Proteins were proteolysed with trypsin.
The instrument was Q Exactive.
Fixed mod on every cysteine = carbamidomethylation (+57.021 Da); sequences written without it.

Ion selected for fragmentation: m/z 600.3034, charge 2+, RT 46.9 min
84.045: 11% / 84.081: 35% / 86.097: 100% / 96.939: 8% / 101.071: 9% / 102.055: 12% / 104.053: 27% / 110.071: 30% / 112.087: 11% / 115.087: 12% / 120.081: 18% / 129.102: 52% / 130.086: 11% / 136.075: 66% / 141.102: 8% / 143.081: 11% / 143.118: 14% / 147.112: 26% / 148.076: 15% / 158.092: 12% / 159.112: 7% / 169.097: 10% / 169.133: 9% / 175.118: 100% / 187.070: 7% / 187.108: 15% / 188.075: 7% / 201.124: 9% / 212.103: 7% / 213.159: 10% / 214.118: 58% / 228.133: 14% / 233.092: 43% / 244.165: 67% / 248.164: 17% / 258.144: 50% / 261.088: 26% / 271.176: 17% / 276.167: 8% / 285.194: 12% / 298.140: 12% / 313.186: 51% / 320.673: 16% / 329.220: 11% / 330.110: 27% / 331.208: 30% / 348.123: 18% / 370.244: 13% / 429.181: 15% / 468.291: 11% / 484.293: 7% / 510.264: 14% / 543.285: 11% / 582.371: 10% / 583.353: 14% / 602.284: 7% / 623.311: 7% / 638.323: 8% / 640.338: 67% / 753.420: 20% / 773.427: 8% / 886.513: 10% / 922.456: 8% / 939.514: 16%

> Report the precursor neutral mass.
Taking the proton mass 1.00728 off the m/z and then multiplying by 2 gives 1198.592 Da.

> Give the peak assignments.
175.118 [y1 +R]; 331.208 [y3 +VG]; 543.285 [y5 +PD]; 640.338 [y6 +P]; 320.673 [y6++]; 753.420 [y7 +I]; 939.514 [y9 +SV]; 261.088 [b2 +ME]; 348.123 [b3 +S]; 158.092 [y1-NH3]; 623.311 [y6-NH3]; 330.110 [b3-H2O]; 429.181 [b4-H2O]; 233.092 [a2]; 84.045 [Imm-E-H2O]; 86.097 [Imm-L/I]; 102.055 [Imm-E]; 104.053 [Imm-M]; 112.087 [Imm-R-NH3]

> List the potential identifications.
1) MESVIPPDVGR	very high, 99%

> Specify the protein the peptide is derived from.
Uncharacterized protein (NITMOv2_2700, A0A0K2GDT2), residues 1 to 11.

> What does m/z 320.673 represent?
m/z 320.673, ion y6++, the last 6 residues (PPDVGR), charge 2+.